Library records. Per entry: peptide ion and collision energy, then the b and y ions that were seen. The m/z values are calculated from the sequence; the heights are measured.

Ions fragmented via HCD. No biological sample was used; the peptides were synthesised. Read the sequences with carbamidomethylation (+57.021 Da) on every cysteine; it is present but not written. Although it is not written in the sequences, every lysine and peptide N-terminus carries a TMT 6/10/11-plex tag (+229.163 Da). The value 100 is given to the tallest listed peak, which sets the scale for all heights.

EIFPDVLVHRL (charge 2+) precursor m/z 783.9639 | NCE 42
288.20=11.0 (y2)
359.21=100.0 (b1)
472.30=46.0 (b2)
619.37=36.0 (b3)
637.41=4.0 (y5)
736.48=41.0 (y6)
831.45=44.0 (b5)
930.51=22.0 (b6)
948.56=18.0 (y8)
1043.60=13.0 (b7)
1095.63=12.0 (y9)
1142.67=5.0 (b8)
1208.71=8.0 (y10)
1279.72=2.0 (b9)

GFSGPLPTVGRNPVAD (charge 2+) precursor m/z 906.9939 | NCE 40
205.08=3.0 (y2)
287.19=47.0 (b1)
304.15=2.0 (y3)
401.20=12.0 (y4)
434.26=41.0 (b2)
515.25=2.0 (y5)
521.29=40.0 (b3)
578.31=66.0 (b4)
649.87=33.0 (b11++)
671.35=5.0 (y6)
675.37=19.0 (b5)
706.90=21.0 (b12++)
728.37=15.0 (y7)
755.42=13.0 (b13++)
788.45=100.0 (b6)
804.96=17.0 (b14++)
827.44=9.0 (y8)
840.48=9.0 (b15++)
885.50=4.0 (b7)
928.48=6.0 (y9)
986.55=24.0 (b8)
1025.54=43.0 (y10)
1085.62=13.0 (b9)
1138.62=4.0 (y11)
1142.64=9.0 (b10)
1235.67=17.0 (y12)
1292.70=19.0 (y13)
1298.74=2.0 (b11)
1379.73=18.0 (y14)
1412.78=2.0 (b12)
1526.80=6.0 (y15)

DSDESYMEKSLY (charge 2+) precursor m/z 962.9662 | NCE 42
345.20=44.0 (b1)
432.23=13.0 (b2)
547.26=100.0 (b3)
676.30=48.0 (b4)
739.46=21.0 (y4)
763.33=63.0 (b5)
772.37=7.0 (b9++)
815.89=7.0 (b10++)
868.50=10.0 (y5)
926.39=54.0 (b6)
999.54=9.0 (y6)
1057.43=36.0 (b7)
1162.60=4.0 (y7)
1186.48=34.0 (b8)
1249.63=4.0 (y8)

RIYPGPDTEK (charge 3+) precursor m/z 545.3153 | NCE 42
193.64=67.0 (b1++)
250.18=16.0 (b2++)
303.69=1.0 (y3++)
331.71=42.0 (b3++)
376.28=94.0 (y1)
380.24=29.0 (b4++)
386.27=43.0 (b1)
408.75=38.0 (b5++)
409.73=15.0 (y5++)
438.24=3.0 (y6++)
457.28=10.0 (b6++)
486.76=10.0 (y7++)
499.36=11.0 (b2)
505.32=44.0 (y2)
514.79=100.0 (b7++)
565.31=4.0 (b8++)
568.30=1.0 (y8++)
606.37=69.0 (y3)
629.84=7.0 (b9++)
662.42=18.0 (b3)
721.39=35.0 (y4)
759.47=2.0 (b4)
816.49=14.0 (b5)
818.45=14.0 (y5)
875.47=18.0 (y6)
972.52=9.0 (y7)
1028.57=9.0 (b7)
1258.66=1.0 (b9)